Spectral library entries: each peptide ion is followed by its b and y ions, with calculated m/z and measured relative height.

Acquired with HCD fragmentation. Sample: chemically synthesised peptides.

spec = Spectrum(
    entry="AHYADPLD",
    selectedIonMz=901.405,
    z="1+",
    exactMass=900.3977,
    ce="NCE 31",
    peak_mz=[209.103, 344.182, 372.167, 443.204, 459.209, 530.246, 558.231, 768.367, 830.368],
    ab=[100, 23, 73, 18, 8, 4, 83, 9, 5],
    annotation=["b2", "y3", "b3", "b4", "y4", "y5", "b5", "b7", "y7"]
)

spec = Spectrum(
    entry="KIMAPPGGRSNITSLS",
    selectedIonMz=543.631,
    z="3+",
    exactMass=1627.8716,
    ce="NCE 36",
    peak_mz=[106.050, 219.134, 242.186, 271.162, 306.166, 373.227, 407.214, 444.264, 541.317, 555.298, 593.315, 611.840, 662.364, 705.880, 752.412, 762.422],
    ab=[70, 34, 18, 3, 3, 13, 3, 78, 13, 100, 4, 37, 22, 53, 1, 7],
    annotation=["y1", "y2", "b2", "b5²⁺", "y3", "b3", "y4", "b4", "b5", "b11²⁺", "y12²⁺", "b12²⁺", "b13²⁺", "b14²⁺", "b8", "b15²⁺"]
)

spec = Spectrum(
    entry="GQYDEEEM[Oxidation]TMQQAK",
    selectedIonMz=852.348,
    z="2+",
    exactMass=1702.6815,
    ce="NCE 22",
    peak_mz=[147.113, 186.087, 218.150, 346.208, 349.151, 474.267, 706.355, 759.808, 853.391, 982.433, 1111.476, 1240.518, 1355.545, 1358.488, 1518.609],
    ab=[28, 67, 22, 28, 22, 33, 33, 100, 39, 33, 61, 28, 78, 33, 50],
    annotation=["y1", "b2", "y2", "y3", "b3", "y4", "y6", "y12²⁺", "y7", "y8", "y9", "y10", "y11", "b11", "y12"]
)

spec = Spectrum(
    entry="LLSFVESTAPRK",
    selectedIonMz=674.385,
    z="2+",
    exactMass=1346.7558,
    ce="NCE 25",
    peak_mz=[147.113, 227.175, 303.214, 314.207, 394.717, 400.267, 444.251, 461.276, 471.304, 517.785, 560.344, 561.301, 572.352, 601.332, 617.843, 659.383, 689.387, 776.419, 788.426, 887.495, 948.504, 1034.563, 1121.595, 1234.679],
    ab=[3, 35, 2, 17, 2, 25, 7, 8, 17, 17, 12, 100, 19, 2, 26, 43, 6, 1, 78, 45, 2, 19, 63, 1],
    annotation=["y1", "b2", "y2", "b3", "y7²⁺", "y3", "y8²⁺", "b4", "y4", "y9²⁺", "b5", "y10²⁺", "y5", "b11²⁺", "y11²⁺", "y6", "b6", "b7", "y7", "y8", "b9", "y9", "y10", "y11"]
)

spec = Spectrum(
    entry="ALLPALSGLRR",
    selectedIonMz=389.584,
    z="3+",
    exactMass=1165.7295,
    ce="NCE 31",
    peak_mz=[175.119, 185.128, 294.682, 298.213, 351.224, 386.743, 435.269, 491.811, 501.326, 548.353, 588.358, 701.442, 772.479],
    ab=[11, 21, 2, 1, 7, 17, 100, 26, 2, 2, 6, 4, 5],
    annotation=["y1", "b2", "y5²⁺", "b3", "y6²⁺", "y7²⁺", "y8²⁺", "y9²⁺", "y4", "y10²⁺", "y5", "y6", "y7"]
)

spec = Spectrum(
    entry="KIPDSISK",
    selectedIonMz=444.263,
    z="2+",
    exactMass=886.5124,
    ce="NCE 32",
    peak_mz=[147.113, 234.145, 242.186, 323.674, 347.229, 434.261, 549.288, 646.341, 759.425],
    ab=[3, 11, 9, 10, 3, 15, 5, 100, 7],
    annotation=["y1", "y2", "b2", "y6²⁺", "y3", "y4", "y5", "y6", "y7"]
)